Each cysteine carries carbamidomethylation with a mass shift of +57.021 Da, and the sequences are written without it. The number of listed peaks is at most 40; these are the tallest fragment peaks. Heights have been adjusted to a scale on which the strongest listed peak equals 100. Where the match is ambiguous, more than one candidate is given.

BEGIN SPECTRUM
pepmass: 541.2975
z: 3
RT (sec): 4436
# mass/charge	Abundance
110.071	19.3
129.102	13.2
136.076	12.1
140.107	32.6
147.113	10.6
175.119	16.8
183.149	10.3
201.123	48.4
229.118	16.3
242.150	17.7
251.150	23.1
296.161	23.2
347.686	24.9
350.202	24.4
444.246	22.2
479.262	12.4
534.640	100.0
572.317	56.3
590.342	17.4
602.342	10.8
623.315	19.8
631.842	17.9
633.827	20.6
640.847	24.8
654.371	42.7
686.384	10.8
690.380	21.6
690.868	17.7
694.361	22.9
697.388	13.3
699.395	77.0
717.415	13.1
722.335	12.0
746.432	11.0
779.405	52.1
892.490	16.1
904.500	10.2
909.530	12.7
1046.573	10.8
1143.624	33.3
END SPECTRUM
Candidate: DLLHPSLEEEK(prop)KK (prob. 0.55) or DLLHPSLEEEKK(prop)K (prob. 0.30)
The site of the modification is ambiguous.
Peaks accounted for, assuming the first:
- Imm-H, 110.071
- y1-H2O, 129.102
- y1, 147.113
- a2, 201.123
- b2, 229.118
- y5-H2O++, 350.202
- b4, 479.262
- y9++, 572.317
- y10-H2O++, 631.842
- y10++, 640.847
- y11++, 697.388
- y5, 717.415
- y8, 1046.573
- y9, 1143.624

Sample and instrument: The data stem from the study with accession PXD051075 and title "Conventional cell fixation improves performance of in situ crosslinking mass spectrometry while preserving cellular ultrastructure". Organisms in this study: Escherichia coli and Homo sapiens. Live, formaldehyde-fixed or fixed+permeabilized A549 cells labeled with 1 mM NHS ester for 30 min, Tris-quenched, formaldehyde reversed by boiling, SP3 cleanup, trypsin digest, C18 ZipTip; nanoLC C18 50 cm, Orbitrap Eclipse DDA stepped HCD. Recorded for this sample: strain: A549; material: cells; treatment: 4% formaldehyde fixation; dose: 1 mM labeling reagent; time: 30 min labeling; medium: Ham's F-12K with 10% FBS. Protease: trypsin. Mass spectrometer: Orbitrap Eclipse. Fragmentation method: HCD.